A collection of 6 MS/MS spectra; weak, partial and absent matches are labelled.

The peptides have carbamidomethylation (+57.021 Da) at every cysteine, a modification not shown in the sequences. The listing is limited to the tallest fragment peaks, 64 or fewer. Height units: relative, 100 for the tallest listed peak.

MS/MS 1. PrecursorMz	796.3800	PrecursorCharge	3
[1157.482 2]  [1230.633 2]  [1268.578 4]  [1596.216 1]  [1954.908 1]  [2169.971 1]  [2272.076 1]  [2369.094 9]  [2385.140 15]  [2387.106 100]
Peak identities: none
Proposed sequence: not identified

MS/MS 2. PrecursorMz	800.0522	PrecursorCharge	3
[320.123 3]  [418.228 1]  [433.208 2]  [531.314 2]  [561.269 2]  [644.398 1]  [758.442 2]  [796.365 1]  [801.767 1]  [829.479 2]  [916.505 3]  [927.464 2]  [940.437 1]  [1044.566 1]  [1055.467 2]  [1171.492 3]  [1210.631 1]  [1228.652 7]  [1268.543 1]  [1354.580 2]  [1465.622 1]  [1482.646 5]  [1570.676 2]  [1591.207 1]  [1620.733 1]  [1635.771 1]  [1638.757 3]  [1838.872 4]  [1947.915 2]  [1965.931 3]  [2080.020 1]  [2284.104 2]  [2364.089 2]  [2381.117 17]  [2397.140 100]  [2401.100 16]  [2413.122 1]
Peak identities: y4 (418.228); y5 (531.314); y6 (644.398); b18^2 (1055.467)
Proposed sequence: AKPKEADESLNFEEQILEAAK with a calcium ion in place of two protons (+37.947 Da) (unlocalised) - 40%

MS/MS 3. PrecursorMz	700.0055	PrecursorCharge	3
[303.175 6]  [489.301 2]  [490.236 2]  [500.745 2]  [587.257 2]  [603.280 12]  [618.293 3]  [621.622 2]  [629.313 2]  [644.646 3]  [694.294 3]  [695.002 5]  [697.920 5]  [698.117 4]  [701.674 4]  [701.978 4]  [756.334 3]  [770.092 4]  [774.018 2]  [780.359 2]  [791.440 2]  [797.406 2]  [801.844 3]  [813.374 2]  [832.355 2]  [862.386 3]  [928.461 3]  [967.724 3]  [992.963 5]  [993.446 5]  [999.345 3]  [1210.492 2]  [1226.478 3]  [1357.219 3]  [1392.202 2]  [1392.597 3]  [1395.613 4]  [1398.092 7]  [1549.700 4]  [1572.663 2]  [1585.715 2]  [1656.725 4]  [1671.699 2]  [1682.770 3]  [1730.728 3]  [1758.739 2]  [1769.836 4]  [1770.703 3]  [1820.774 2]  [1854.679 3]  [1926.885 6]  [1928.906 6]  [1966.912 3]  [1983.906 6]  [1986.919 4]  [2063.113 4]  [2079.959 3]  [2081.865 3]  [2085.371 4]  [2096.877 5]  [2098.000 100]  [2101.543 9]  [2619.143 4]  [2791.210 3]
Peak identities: y4 (489.301); b8 (832.355); y18^2 (992.963); b9 (999.345); y14 (1656.725); y15 (1769.836); y18-H2O (1966.912); p (2098.000)
Proposed sequence: LGGTIDDCELVEGLVLTQK plus a calcium ion in place of two protons (+37.947 Da), site not determined - 40%

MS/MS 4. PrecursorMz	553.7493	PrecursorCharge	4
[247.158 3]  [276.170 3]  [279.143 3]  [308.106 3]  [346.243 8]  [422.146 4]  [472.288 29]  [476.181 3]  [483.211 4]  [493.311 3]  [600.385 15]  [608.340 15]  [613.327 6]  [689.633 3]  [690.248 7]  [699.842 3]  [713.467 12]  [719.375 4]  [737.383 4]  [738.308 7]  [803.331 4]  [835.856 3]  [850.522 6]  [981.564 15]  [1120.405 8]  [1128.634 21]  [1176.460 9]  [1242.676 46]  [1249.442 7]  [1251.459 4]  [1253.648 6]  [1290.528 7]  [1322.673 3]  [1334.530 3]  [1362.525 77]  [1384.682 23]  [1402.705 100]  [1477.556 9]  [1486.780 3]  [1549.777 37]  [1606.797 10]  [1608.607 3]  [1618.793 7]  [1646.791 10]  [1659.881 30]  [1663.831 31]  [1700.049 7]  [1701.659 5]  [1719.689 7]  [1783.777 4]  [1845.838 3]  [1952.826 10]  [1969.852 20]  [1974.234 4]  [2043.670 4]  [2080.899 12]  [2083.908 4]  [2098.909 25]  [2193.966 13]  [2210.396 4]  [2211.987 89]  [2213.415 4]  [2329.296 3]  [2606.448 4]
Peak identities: y4^2 (247.158); y3 (346.243); y4 (493.311); y5 (608.340); y6-H2O (719.375); y6 (737.383); b12^2 (738.308); y14^2 (835.856); b9 (1176.460); a11 (1334.530); b11 (1362.525); b14-H2O (1701.659); b14 (1719.689); y15 (1783.777); y16-NH3 (1952.826); y16 (1969.852); y17-H2O (2080.899); y17 (2098.909); p (2211.987)
Proposed sequence: IEWLESHQDADIEDFKAK plus a calcium ion in place of two protons (+37.947 Da), site not determined - 90%
Source protein: Endoplasmic reticulum chaperone BiP (HSPA5, P11021)

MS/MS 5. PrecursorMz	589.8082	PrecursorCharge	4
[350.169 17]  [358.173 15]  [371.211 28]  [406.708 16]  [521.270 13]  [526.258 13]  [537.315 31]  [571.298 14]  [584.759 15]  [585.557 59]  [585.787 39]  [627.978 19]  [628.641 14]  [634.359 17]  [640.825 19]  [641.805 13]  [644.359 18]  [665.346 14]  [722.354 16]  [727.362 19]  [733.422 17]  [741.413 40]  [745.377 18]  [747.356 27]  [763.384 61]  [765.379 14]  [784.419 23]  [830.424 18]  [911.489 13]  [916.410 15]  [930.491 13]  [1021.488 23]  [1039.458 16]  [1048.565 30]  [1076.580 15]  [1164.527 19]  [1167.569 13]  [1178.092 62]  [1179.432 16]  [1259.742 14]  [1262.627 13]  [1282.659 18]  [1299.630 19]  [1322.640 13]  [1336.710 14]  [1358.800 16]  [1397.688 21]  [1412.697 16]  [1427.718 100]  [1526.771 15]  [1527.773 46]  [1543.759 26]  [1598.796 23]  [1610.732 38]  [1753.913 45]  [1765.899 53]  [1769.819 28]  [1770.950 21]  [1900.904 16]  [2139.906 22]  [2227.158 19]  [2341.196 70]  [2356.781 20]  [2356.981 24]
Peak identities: none
Proposed sequence: none found

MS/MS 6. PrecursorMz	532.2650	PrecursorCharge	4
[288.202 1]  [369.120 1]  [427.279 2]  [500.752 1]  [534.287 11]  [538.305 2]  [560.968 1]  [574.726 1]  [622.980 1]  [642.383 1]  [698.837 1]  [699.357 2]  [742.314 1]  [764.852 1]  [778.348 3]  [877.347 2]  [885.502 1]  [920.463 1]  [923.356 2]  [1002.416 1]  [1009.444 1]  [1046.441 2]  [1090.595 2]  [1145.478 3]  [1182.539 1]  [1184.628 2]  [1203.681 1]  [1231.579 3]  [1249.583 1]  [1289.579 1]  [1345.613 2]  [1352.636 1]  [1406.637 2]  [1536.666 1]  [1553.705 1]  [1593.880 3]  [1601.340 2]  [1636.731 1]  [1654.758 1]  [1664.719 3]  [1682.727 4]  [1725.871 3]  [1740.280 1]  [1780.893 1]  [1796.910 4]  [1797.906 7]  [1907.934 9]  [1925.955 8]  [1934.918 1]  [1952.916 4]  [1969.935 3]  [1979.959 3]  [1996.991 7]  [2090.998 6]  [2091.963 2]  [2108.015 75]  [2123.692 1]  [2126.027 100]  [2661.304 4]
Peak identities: none
Proposed sequence: unassigned

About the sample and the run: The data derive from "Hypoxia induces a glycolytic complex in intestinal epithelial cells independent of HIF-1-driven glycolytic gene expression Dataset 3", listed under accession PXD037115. The sample was prepared from Homo sapiens. Cleavage enzyme: trypsin. Spectra from Q Exactive. Fragment m/z values are singly charged equivalents where a charge could be assigned, and as recorded otherwise.